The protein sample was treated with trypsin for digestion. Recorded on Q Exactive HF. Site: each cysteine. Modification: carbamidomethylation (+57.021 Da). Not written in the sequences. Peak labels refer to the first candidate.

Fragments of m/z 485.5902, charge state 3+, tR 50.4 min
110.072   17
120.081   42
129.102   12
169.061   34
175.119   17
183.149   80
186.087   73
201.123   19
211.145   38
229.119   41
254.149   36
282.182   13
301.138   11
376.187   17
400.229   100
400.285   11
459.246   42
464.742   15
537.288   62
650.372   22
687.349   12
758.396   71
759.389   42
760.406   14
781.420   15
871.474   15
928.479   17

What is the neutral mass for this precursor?
The calculation (m/z − 1.00728) × 3 returns 1453.749 Da.

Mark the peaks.
y1 = 175.119; y4 = 400.229; y5 = 537.288; y6 = 650.372; y7 = 781.420; y8 = 928.479; y8^2+ = 464.742; b2 = 186.087; b2-NH3 = 169.061; int. ID-CO = 201.123; int. ID = 229.119; int. DIF = 376.187; immonium H = 110.072; immonium F = 120.081

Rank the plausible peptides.
ANIDIFMLHPAGR
Reliability: 0.99